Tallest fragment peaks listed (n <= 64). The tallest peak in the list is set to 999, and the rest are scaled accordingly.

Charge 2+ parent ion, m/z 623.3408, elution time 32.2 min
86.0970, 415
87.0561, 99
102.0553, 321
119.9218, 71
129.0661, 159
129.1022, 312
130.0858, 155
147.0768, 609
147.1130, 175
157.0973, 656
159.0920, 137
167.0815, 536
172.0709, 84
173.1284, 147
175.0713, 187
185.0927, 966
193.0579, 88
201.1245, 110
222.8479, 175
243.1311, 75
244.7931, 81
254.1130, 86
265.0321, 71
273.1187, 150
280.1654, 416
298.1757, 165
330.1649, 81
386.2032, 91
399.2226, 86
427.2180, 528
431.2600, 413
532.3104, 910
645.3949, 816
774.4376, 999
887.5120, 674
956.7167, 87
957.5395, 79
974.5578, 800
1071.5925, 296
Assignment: SSPSLEITGNLK (confidence 99%)
PTMs: none
Formula: C53H92N14O20
Calculated monoisotopic mass: 1244.6612 Da
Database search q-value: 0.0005
From protein: Lon protease homolog, mitochondrial (PIM1, A0A8S9A5D7)
Organism: Sordaria macrospora
Order not shown by the fragments: G9-L11
Peak assignments:
86.0970, 415 (imm. L/I)
87.0561, 99 (imm. N)
102.0553, 321 (imm. E)
119.9218, 71 (n/a)
129.0661, 159 (n/a)
129.1022, 312 (y1-H2O)
130.0858, 155 (y1-NH3)
147.0768, 609 (a2)
147.1130, 175 (y1)
157.0973, 656 (SP-CO internal)
159.0920, 137 (n/a)
167.0815, 536 (SP-H2O internal)
172.0709, 84 (GN internal)
173.1284, 147 (SL-CO internal)
175.0713, 187 (b2)
185.0927, 966 (SP internal)
193.0579, 88 (n/a)
201.1245, 110 (SL internal)
222.8479, 175 (n/a)
243.1311, 75 (n/a)
244.7931, 81 (n/a)
254.1130, 86 (b3-H2O)
265.0321, 71 (n/a)
273.1187, 150 (TGN internal)
280.1654, 416 (PSL-H2O internal)
298.1757, 165 (PSL internal)
330.1649, 81 (SLE internal)
386.2032, 91 (ITGN internal)
399.2226, 86 (n/a)
427.2180, 528 (PSLE internal)
431.2600, 413 (y4)
532.3104, 910 (y5)
645.3949, 816 (y6)
774.4376, 999 (y7)
887.5120, 674 (y8)
956.7167, 87 (n/a)
957.5395, 79 (n/a)
974.5578, 800 (y9)
1071.5925, 296 (y10)

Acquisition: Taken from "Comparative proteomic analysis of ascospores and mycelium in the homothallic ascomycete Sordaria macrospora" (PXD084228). Organism of origin: Sordaria macrospora. The sample: genotype: wild type; medium: SWG medium. Proteins were proteolysed with trypsin. The spectra come from Q Exactive HF, and fragmentation was by HCD.